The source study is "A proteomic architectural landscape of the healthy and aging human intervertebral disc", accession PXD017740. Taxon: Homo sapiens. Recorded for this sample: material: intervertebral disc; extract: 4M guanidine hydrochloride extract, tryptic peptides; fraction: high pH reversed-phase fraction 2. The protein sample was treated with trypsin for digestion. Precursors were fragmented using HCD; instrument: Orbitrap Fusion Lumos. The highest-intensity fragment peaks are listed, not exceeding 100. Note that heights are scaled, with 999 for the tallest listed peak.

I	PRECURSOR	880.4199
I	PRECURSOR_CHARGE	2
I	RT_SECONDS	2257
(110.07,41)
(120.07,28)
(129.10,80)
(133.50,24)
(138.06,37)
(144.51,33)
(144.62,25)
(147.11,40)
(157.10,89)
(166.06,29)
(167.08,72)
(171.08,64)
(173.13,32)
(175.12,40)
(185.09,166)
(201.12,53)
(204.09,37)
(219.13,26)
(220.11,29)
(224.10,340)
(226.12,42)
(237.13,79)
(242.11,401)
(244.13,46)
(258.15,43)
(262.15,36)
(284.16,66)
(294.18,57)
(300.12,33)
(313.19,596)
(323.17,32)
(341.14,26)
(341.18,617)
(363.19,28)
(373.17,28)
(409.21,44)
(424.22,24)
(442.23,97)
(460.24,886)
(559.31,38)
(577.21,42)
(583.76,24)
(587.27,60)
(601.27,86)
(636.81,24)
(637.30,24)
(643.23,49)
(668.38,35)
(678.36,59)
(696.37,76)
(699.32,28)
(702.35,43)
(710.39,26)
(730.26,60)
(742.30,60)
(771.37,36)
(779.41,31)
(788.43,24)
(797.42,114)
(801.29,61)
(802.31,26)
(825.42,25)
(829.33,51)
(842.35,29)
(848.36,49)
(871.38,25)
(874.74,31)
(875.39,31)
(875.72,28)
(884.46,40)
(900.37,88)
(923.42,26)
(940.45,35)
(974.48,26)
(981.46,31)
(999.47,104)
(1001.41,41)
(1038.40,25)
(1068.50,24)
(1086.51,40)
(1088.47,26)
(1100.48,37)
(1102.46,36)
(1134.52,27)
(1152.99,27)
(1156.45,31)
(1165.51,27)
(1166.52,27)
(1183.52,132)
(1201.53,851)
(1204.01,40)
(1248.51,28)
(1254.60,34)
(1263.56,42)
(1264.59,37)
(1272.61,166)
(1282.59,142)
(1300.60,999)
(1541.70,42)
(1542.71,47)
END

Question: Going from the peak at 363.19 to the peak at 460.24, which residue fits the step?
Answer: The interval measures 97.05 and matches proline (P), residue mass 97.05.

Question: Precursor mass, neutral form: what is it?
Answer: With 1.00728 as the proton mass, (m/z − 1.00728) × 2 = 1758.825 Da.

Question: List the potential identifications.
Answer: VTTVASHTSDSDVPSGVT (0.99)

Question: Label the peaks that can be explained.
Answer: y1 120.07; y2 219.13; y4 363.19; y5 460.24; b2 201.12; b6 559.31; b7 696.37; b8 797.42; b9 884.46; b10 999.47; b11 1086.51; b12 1201.53; b12^2 601.27; b13 1300.60; b16 1541.70; y3-18 258.15; y5-18 442.23; b3-18 284.16; b7-18 678.36; b8-18 779.41; b10-18 981.46; b11-18 1068.50; b12-18 1183.52; b13-18 1282.59; a2 173.13; a7 668.38; a13 1272.61; internal-GV-28 129.10; internal-GV 157.10; internal-PS-18 167.08; internal-PS 185.09; internal-PSG-18 224.10; internal-SGV-18 226.12; internal-PSG 242.11; internal-SGV 244.13; internal-VPSG 341.18; imm(H) 110.07; b16 iso1 1542.71

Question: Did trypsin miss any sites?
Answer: None.

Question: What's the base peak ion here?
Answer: Ion: b13. m/z: 1300.60. Corresponds to the first 13 residues (VTTVASHTSDSDV), charge 1+.

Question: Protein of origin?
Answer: Clusterin (CLU, P10909), residues 386 to 403.

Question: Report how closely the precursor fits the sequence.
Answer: Theoretical m/z = 880.4209, thus error = -1.1 ppm.